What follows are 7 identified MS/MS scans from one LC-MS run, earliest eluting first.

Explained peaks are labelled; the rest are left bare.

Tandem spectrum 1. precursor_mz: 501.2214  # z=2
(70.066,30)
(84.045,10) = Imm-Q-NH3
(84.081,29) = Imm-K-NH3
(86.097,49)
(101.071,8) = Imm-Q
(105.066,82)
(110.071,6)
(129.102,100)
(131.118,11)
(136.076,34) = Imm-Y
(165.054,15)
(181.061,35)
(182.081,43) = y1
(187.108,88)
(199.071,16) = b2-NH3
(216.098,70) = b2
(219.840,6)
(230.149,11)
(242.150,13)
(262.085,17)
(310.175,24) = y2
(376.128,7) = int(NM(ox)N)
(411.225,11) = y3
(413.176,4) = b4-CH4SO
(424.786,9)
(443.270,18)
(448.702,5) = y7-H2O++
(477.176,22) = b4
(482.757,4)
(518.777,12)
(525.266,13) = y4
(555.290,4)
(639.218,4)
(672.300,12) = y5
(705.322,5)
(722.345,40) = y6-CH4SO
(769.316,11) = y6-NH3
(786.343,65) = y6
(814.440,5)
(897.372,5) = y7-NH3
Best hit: SQNM(ox)NTKY [0.99]
Modifications: oxidation on M4

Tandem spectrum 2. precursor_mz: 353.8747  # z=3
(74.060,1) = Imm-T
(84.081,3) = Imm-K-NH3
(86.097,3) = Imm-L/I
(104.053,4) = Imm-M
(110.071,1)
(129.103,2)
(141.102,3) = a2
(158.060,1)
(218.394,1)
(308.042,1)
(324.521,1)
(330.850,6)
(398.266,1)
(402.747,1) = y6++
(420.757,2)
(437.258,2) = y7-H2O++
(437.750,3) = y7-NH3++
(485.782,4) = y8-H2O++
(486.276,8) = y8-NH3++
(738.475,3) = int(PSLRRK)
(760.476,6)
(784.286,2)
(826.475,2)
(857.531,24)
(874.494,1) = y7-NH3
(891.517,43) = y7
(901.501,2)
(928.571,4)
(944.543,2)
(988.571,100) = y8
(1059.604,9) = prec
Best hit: APSLRRKTM [0.90]
Modifications: none

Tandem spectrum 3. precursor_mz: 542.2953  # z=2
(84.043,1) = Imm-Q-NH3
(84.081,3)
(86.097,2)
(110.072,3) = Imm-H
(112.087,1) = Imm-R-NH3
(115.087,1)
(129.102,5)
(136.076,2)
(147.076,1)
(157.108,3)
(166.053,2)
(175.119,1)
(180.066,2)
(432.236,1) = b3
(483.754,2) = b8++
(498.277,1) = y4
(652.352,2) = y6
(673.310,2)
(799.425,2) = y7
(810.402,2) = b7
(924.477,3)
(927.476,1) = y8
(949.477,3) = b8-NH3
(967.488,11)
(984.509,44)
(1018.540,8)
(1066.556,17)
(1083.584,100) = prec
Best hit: RQFPGSHRV [0.90]
Modifications: none

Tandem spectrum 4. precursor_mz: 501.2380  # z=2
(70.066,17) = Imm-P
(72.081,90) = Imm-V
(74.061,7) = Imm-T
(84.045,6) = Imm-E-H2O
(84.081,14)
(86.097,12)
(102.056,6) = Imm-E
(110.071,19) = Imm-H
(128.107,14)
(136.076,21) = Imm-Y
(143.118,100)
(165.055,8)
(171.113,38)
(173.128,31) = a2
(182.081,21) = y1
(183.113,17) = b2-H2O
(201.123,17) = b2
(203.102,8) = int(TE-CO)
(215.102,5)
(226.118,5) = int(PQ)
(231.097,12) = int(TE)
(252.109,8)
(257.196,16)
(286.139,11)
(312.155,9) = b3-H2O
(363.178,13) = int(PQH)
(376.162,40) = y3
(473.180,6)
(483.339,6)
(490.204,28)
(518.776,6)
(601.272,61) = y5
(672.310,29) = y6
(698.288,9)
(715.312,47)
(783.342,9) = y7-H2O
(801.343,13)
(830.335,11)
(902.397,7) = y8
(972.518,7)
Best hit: VTEAPQHGY [0.99]
Modifications: none

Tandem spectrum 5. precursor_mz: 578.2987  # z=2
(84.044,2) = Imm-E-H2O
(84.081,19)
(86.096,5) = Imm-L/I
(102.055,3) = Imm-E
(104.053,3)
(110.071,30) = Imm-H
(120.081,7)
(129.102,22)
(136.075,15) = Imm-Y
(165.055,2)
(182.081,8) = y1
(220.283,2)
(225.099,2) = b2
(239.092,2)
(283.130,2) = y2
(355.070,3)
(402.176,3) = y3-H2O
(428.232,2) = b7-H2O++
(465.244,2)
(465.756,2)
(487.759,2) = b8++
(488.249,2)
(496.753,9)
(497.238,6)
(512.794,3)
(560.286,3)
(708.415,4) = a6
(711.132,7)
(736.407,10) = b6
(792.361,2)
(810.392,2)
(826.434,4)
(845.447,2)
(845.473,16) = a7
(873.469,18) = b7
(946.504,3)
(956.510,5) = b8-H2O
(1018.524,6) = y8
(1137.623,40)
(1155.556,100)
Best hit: HSERLIHTY [0.99]
Modifications: none

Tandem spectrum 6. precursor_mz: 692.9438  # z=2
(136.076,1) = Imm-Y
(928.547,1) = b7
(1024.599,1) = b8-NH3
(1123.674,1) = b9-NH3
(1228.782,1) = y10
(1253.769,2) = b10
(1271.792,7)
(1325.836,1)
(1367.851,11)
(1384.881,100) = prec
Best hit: RYIKNPRIVLL [0.90]
Modifications: none

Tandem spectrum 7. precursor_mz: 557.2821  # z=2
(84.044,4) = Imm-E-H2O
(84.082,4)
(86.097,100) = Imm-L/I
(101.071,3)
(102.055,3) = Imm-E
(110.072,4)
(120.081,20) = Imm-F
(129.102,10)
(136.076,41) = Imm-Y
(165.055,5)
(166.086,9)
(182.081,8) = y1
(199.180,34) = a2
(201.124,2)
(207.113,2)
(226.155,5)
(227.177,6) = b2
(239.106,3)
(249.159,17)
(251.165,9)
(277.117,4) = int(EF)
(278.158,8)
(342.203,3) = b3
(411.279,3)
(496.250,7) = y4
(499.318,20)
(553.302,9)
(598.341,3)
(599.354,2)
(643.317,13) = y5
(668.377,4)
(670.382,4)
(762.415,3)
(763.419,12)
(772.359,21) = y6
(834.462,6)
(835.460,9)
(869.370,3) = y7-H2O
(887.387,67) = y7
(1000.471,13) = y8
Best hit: LLDEFTRGY [0.99]
Modifications: none

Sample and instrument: Biological source: Homo sapiens. Recorded for this sample: extract: MHC class I immunoprecipitated peptides. Sample preparation did not include digestion with a protease. MS used: orbitrap.